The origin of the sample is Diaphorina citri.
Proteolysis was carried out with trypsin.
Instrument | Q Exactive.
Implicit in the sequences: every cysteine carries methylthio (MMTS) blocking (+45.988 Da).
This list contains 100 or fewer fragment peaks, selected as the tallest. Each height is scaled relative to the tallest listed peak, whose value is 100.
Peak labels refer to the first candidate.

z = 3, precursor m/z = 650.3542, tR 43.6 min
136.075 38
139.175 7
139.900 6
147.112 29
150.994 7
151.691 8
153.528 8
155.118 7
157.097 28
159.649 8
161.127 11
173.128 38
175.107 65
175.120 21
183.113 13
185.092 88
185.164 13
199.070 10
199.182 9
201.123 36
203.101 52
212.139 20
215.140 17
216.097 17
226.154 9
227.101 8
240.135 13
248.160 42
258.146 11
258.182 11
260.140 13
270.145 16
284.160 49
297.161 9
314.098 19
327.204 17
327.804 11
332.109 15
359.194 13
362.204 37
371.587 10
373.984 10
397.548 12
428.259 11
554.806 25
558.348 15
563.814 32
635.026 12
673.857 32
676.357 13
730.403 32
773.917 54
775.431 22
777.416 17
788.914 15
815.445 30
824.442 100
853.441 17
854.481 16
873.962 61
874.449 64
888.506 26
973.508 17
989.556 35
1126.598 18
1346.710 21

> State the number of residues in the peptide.
Its length is 18 residues.

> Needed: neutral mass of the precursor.
1948.041 Da, found by subtracting 1.00728 from the m/z and multiplying the difference by 3.

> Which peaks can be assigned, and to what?
y1 147.112; y2 248.160; y3 362.204; y6 676.357; y7 775.431; y8 888.506; y9 989.556; y10^2 563.814; y12 1346.710; y12^2 673.857; y13^2 730.403; y14^2 773.917; y15^2 824.442; y16^2 873.962; b2 203.101; y10-18^2 554.806; y15-18^2 815.445; b2-18 185.092; b3-18 284.160; a2 175.107; TV-28 internal 173.128; TV-18 internal 183.113; TV internal 201.123; TI internal 215.140; NT internal 216.097; SIG-18 internal 240.135; SIG internal 258.146; IVN internal 327.204; TSIG internal 359.194; Imm-Y 136.075

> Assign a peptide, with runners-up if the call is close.
1. TTVTSIGYHTIVNTVNTK (0.90)

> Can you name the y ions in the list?
y1, y2, y3, y6, y7, y8, y9, y10, y12, y13, y14, y15 and y16.